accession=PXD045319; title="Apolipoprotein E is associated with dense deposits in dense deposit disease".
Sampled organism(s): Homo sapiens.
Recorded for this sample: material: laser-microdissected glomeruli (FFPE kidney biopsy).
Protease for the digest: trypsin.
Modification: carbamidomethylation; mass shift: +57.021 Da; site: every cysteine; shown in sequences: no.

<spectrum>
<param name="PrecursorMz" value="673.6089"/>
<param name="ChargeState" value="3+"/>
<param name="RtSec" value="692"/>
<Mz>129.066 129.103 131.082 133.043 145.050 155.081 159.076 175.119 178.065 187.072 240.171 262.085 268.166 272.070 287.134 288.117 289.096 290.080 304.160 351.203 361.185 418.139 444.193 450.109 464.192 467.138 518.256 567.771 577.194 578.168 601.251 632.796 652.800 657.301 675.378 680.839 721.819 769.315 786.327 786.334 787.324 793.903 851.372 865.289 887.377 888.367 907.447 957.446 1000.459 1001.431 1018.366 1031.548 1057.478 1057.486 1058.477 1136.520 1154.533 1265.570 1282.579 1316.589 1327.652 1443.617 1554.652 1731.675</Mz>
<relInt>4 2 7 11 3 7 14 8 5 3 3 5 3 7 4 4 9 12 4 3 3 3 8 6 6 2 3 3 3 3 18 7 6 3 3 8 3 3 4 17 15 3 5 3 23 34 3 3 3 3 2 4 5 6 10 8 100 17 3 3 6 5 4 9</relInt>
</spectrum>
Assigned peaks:
175.119 y1
304.160 y2
464.192 y3
601.251 y4
786.334 y6
887.377 y7
444.193 y7(2+)
1000.459 y8
1057.486 y9
1154.533 y10
1282.579 y11
721.819 y12(2+)
1731.675 y14
159.076 b2
288.117 b3
577.194 b5
865.289 b7
287.134 y2-NH3
769.315 y6-NH3
1136.520 y10-H2O
1265.570 y11-NH3
632.796 y11-H2O(2+)
1554.652 y13-NH3
131.082 a2
155.081 internal PG
187.072 internal GQ[Deamidated]
262.085 internal Q[Deamidated]C-CO
268.166 internal PGI
289.096 internal CQ
290.080 internal Q[Deamidated]C
418.139 internal ECQ
450.109 internal CEC
578.168 internal CECQ
133.043 imm C(cam)
Likeliest peptide: TGQ[Deamidated]CECQPGITGQHCER
Reliability: confident
Modifications: deamidation on Q3 | Chemical formula: C77H123N27O31S3 | Explained intensity: 68% | Bonds covered: 13 of 16 | Organism: Homo sapiens | Stretches of unproven order: T1-G2, C4-E5, G12-Q13